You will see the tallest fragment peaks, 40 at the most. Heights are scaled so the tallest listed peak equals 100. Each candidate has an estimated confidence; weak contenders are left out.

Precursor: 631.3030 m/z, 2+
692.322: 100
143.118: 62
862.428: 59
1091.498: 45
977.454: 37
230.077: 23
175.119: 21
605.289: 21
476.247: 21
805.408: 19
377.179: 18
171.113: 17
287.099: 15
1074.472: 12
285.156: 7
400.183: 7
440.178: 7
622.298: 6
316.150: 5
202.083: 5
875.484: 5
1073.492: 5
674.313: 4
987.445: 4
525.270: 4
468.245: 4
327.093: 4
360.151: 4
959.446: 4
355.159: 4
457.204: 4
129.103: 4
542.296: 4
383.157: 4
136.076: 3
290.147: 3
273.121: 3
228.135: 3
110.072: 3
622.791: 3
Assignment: GINDGLSEVSDR
Confidence: confident, 99%
Competing matches: none
Mods: none; Molecular formula: C50H84N16O22; Error: -2.5 ppm; Backbone bonds with an ion: 10 of 11; Species: Vibrio cholerae
Ions assigned: 175.119 = y1 | 290.147 = y2 | 377.179 = y3 | 476.247 = y4 | 605.289 = y5 | 692.322 = y6 | 805.408 = y7 | 862.428 = y8 | 977.454 = y9 | 1091.498 = y10 | 171.113 = b2 | 285.156 = b3 | 400.183 = b4 | 457.204 = b5 | 273.121 = y2-NH3 | 360.151 = y3-NH3 | 674.313 = y6-H2O | 959.446 = y9-H2O | 1073.492 = y10-H2O | 1074.472 = y10-NH3 | 383.157 = b4-NH3 | 440.178 = b5-NH3 | 143.118 = a2 | 622.298 = prec-H2O 2+ | 622.791 = prec-NH3 2+ | 202.083 = internal ND-CO | 228.135 = internal IN | 230.077 = internal ND | 287.099 = internal NDG | 316.150 = internal SEV

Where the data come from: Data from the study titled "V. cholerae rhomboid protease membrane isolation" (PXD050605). Sample from Vibrio cholerae O1 biovar El Tor str. N16961. The sample: strain: N16961; material: membrane fraction; fraction: gel band 10. The proteins were cleaved with trypsin. For these measurements the instrument was Orbitrap Fusion Lumos.